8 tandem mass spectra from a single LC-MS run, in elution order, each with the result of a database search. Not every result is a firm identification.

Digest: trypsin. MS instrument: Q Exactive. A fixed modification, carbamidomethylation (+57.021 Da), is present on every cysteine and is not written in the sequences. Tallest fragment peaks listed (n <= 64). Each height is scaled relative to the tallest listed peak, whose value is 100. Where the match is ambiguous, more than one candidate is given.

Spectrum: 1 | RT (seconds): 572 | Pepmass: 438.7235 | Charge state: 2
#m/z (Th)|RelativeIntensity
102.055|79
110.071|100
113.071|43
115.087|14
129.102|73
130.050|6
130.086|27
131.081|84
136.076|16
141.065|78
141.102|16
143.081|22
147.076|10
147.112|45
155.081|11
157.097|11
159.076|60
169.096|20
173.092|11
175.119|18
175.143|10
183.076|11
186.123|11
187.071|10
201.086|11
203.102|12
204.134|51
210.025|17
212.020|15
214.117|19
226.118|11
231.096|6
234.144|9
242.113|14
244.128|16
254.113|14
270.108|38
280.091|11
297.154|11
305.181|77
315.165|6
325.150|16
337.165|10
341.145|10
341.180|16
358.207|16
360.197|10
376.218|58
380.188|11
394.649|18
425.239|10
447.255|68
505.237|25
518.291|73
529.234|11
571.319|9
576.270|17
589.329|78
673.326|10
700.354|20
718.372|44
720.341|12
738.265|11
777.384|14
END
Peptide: no peptide assigned

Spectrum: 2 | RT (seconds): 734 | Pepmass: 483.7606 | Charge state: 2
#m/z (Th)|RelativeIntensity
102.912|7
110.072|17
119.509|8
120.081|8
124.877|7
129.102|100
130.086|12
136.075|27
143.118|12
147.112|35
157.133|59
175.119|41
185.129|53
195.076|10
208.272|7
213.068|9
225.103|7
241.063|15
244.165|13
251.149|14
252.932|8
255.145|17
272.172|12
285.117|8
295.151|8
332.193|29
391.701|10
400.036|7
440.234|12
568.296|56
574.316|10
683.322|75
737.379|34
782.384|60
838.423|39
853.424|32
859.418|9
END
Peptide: LAVDQQHR
Conf.: probable, 95%
Calculated mass: 965.5043 Da; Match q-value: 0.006
Assigned peaks:
110.07,immonium H
157.13,a2
175.12,y1
185.13,b2
295.15,y2-NH3
391.70,y6^2+
440.23,y3
568.30,y4
683.32,y5
782.38,y6
853.42,y7

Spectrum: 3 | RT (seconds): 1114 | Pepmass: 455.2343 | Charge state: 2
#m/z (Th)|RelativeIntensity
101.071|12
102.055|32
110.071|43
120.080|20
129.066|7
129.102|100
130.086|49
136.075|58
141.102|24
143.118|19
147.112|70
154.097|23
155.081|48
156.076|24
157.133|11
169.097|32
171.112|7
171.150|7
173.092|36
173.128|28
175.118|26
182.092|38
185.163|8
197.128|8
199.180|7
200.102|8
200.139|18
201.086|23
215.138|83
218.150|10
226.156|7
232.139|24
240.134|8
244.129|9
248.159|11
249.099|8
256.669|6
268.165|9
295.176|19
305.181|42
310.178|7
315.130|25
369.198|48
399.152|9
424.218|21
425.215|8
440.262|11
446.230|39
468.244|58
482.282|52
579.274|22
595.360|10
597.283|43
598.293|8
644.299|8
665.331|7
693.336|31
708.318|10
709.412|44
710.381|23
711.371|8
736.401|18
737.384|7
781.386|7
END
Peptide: not identified

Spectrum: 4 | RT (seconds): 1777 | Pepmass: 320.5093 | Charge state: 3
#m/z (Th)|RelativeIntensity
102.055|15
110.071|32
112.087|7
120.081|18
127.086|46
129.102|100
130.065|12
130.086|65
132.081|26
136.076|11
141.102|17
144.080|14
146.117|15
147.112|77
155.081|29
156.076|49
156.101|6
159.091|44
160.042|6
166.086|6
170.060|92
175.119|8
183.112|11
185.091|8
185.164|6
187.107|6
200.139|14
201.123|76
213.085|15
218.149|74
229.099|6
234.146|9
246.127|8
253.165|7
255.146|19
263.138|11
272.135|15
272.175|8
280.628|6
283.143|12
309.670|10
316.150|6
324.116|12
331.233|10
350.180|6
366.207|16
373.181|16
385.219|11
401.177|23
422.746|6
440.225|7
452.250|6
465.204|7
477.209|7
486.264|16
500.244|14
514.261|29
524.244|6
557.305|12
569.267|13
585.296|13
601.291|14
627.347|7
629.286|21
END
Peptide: DLRDEIAK
Conf.: confident, 98%
Calculated mass: 958.5084 Da; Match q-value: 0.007
Assigned peaks:
102.06,immonium E
112.09,immonium R-NH3
129.10,y1-H2O
130.09,y1-NH3
147.11,y1
200.14,y2-H2O
201.12,a2
218.15,y2
331.23,y3
366.21,y6^2+
385.22,b3
401.18,int. RDE
422.75,y7^2+
500.24,b4
514.26,int. LRDE
601.29,a5
629.29,b5

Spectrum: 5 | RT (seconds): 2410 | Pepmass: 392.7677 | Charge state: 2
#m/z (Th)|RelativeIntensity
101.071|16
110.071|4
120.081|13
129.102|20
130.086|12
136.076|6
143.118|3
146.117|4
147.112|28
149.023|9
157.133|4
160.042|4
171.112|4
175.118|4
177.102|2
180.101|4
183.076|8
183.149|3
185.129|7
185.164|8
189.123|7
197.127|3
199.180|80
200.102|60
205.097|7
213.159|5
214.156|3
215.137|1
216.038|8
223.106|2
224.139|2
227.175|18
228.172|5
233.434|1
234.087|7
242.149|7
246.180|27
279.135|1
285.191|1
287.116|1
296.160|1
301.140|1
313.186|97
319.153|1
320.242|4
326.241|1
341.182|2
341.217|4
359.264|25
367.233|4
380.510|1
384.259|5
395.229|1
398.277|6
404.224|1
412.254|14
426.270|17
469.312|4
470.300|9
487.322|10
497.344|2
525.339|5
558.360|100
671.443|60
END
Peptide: ILAQLVK
Conf.: probable, 95%
Calculated mass: 783.5218 Da; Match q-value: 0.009
Assigned peaks:
101.07,immonium Q
129.10,y1-H2O
130.09,y1-NH3
147.11,y1
157.13,int. LA-CO
185.13,int. LA
185.16,int. LV-CO
199.18,a2
200.10,int. AQ
213.16,int. LV
214.16,int. QL-CO
227.18,b2
242.15,int. QL
246.18,y2
313.19,int. LAQ
341.22,int. QLV
359.26,y3
398.28,a4
412.25,int. AQLV
426.27,b4
469.31,y4-H2O
470.30,y4-NH3
487.32,y4
558.36,y5
671.44,y6

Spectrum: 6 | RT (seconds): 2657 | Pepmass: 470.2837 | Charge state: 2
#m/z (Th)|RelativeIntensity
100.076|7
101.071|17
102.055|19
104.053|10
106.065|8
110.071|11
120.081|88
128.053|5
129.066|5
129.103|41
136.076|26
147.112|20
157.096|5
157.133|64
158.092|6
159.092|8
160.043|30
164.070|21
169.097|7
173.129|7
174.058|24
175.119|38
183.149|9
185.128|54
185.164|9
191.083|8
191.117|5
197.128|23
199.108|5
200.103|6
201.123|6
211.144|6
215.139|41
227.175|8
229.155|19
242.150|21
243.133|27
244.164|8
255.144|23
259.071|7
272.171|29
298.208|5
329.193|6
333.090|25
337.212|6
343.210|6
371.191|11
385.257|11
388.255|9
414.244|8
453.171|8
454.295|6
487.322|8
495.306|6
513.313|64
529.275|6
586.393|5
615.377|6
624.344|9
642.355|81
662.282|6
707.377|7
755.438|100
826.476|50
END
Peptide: LAIEVPAAR
Conf.: confident, 98%
Calculated mass: 938.5549 Da; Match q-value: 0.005
Assigned peaks:
102.06,immonium E
157.13,a2
158.09,y1-NH3
175.12,y1
185.13,b2
414.24,y4
513.31,y5
624.34,y6-H2O
642.36,y6
755.44,y7
826.48,y8

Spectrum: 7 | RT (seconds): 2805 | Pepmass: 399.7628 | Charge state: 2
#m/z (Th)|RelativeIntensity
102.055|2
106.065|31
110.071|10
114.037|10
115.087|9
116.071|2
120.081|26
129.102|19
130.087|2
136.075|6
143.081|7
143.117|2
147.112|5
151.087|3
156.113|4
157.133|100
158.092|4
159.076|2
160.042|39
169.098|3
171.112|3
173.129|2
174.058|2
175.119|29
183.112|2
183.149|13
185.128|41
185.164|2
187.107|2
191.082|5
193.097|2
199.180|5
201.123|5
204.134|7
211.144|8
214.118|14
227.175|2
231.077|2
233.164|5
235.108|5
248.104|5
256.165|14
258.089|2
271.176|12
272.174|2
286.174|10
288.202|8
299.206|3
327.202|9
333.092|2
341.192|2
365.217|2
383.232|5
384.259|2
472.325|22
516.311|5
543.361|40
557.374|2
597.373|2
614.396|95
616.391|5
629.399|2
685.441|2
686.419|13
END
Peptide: ALAAALLR
Conf.: likely, 75%
Assigned peaks:
115.09,int. AA-CO
143.08,int. AA
157.13,a2
158.09,y1-NH3
175.12,y1
185.13,b2
199.18,int. LL-CO
214.12,int. AAA
227.18,int. LL
256.17,b3
271.18,y2-NH3
288.20,y2
299.21,a4
327.20,b4
384.26,y3-NH3
472.33,y4
543.36,y5
597.37,y6-NH3
614.40,y6

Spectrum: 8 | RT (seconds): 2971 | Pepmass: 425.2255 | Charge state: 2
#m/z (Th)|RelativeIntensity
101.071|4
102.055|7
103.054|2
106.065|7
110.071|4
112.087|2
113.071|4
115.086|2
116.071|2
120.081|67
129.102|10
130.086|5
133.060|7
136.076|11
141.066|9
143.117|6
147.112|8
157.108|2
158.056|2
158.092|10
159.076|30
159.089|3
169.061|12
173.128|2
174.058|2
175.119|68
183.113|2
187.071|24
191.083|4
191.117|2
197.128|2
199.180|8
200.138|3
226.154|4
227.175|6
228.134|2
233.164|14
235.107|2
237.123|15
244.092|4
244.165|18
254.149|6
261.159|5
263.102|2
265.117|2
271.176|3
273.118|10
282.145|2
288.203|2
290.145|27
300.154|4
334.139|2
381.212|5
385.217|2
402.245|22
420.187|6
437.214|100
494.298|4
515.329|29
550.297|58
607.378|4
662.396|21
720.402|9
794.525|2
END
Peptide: EGLLFDR
Conf.: confident, 98%
Calculated mass: 848.4392 Da; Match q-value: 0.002
Assigned peaks:
102.06,a1
112.09,immonium R-NH3
120.08,immonium F
157.11,y1-H2O
158.09,y1-NH3
159.08,a2
169.06,b2-H2O
175.12,y1
187.07,b2
199.18,int. LL-CO
227.18,int. LL
233.16,int. LF-CO
235.11,int. FD-CO
261.16,int. LF
263.10,int. FD
273.12,y2-NH3
282.15,b3-H2O
290.15,y2
300.15,b3
420.19,y3-NH3
437.21,y3
550.30,y4
720.40,y6